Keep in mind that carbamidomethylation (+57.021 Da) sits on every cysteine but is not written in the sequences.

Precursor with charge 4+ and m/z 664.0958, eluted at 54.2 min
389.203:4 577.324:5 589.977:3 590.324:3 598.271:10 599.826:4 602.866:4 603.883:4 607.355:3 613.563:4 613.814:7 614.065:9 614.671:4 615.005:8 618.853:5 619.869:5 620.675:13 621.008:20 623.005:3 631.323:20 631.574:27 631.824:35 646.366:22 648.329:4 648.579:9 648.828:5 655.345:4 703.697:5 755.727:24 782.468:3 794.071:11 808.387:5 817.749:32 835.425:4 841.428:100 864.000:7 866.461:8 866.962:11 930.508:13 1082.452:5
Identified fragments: none
Shortlist: not identified
Precursor neutral mass: 2652.354 Da

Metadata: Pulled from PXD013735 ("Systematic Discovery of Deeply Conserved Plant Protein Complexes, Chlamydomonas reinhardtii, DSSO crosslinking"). Sample source (organism): Chlamydomonas reinhardtii. Sample conditions: run type: fraction series; strain: UTEX 90; material: whole-cell native extract; treatment: DSSO crosslinking (0.5 mM, 1 hour); extract: size exclusion chromatography fraction of native extract; fraction: SEC fraction 16. The enzyme used for digestion was chymotrypsin. The instrument was Orbitrap Fusion Lumos, and the fragmentation method was CID.